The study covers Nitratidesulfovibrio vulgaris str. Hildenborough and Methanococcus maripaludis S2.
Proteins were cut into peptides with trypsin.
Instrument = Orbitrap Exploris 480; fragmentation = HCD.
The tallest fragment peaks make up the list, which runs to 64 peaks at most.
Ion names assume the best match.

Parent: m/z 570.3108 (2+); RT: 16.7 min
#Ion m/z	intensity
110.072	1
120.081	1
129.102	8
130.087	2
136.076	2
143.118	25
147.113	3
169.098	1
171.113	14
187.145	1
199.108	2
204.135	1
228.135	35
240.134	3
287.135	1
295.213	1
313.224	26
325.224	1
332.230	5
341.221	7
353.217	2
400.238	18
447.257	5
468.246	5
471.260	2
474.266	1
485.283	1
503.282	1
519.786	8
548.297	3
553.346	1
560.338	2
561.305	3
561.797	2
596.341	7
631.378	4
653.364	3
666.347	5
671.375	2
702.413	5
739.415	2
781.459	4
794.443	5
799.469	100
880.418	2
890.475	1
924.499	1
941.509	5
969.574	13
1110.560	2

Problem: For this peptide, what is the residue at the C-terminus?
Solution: That is lysine (K).

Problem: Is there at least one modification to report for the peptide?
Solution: Negative.

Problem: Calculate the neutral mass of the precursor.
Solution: It comes to 1138.607 Da, via (m/z − 1.00728) × 2.

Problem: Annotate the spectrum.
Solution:
a2: 171.11
y1-H2O: 129.10
y8^2: 519.79
y5: 666.35
y7: 941.51
y6: 794.44
parent-H2O^2: 561.31
y1: 147.11
y1-NH3: 130.09
b2: 199.11
b7: 880.42
y7^2: 471.26
parent-NH3^2: 561.80
imm. Y: 136.08
imm. F: 120.08
y4: 503.28

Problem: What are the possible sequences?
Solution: TPFKYENIK (99%)
Probably co-isolated: AVGIPAAIDKGK, charge 2, m/z 570.34; its peaks: y2 204.14, b3 228.14, y3 332.23, b4 341.22, y4 447.26, y5 560.34, y6 631.38, y7 702.41, y8 799.47, y10 969.57